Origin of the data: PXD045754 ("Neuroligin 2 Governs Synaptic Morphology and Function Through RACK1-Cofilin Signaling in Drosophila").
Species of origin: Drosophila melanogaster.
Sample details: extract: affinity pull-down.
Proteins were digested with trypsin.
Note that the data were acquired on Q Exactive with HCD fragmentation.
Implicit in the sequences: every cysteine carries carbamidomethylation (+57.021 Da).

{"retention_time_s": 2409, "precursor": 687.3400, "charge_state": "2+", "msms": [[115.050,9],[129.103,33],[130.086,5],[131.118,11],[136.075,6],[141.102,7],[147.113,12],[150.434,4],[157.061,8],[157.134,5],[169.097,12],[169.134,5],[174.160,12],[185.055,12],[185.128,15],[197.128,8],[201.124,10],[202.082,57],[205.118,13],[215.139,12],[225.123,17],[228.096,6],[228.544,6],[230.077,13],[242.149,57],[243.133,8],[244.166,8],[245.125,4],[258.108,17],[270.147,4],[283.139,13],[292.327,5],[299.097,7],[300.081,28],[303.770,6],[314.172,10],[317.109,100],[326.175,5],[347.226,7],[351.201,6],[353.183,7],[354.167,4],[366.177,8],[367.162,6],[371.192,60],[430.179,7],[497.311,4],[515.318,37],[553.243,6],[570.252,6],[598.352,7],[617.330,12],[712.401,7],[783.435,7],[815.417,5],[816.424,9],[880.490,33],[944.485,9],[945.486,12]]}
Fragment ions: [(129.103, "y1-H2O"), (130.086, "y1-NH3"), (147.113, "y1"), (185.055, "b2-NH3"), (202.082, "b2"), (283.139, "PAN internal"), (299.097, "b3-H2O"), (300.081, "b3-NH3"), (317.109, "b3"), (347.226, "y3"), (497.311, "y5-H2O"), (515.318, "y5"), (598.352, "y6-CH4SO"), (712.401, "y7-CH4SO"), (783.435, "y8-CH4SO"), (880.490, "y9-CH4SO"), (944.485, "y9")]
Candidates:
- SNDLPANM(ox)PASLK (confidence 0.99)
Mods: oxidation on M8; Chemical formula: C57H96N16O21S; Mass error: -0.2 ppm; Intensity explained: 46%; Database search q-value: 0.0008; Measured neutral mass: 1372.665 Da; Residues the ladder does not order: S1-N2, P5-M8, P9-A10, S11-L12